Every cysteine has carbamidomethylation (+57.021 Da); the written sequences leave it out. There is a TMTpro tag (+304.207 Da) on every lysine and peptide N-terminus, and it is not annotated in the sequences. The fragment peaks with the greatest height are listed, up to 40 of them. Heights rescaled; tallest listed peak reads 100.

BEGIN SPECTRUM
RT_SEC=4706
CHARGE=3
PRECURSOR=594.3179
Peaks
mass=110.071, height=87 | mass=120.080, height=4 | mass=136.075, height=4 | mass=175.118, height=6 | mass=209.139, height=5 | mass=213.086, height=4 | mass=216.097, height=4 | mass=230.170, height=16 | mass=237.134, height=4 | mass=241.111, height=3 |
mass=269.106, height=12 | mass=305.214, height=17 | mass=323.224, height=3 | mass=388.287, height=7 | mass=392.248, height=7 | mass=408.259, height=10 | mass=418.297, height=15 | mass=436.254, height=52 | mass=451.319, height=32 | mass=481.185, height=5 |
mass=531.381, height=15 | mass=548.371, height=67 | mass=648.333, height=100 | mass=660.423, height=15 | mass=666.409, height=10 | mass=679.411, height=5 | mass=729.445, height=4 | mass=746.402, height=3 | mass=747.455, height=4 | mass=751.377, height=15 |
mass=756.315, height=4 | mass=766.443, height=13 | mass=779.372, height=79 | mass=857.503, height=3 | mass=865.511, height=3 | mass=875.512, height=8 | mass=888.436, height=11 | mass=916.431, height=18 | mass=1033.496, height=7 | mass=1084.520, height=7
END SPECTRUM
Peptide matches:
1) MPDMHVSMPK - 0.99
Modified residues: only the fixed ones; Molecular formula: C65[13C]14H131N15[15N]4O20S3; Monoisotopic mass: 1779.9331 Da; Mass error: -0.7 ppm; Bond coverage: 8 of 9; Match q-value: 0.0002; Taxon: Mus musculus
Labelled peaks: H immonium = 110.07, int HV-CO = 209.14, int PD = 213.09, int HV = 237.13, int MH-CO = 241.11, int MH = 269.11, cleaved tag = 305.21, a1 = 408.26, b1 = 436.25, y1 = 451.32, int PDMH = 481.19, y2 = 548.37, b3 = 648.33, y3 = 679.41, a4 = 751.38, y4 = 766.44, b4 = 779.37, y5 = 865.51, a5 = 888.44, b5 = 916.43, b7-H2O = 1084.52

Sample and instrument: The sample originates from Mus musculus. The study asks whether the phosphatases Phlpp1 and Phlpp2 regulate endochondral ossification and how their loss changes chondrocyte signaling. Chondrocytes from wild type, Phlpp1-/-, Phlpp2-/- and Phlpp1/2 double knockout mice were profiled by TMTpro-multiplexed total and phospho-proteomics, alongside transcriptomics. Recorded for this sample: material: chondrocytes; extract: total protein (unenriched); fraction: 11. The protease used was trypsin. The measurements were made on Orbitrap Fusion Lumos.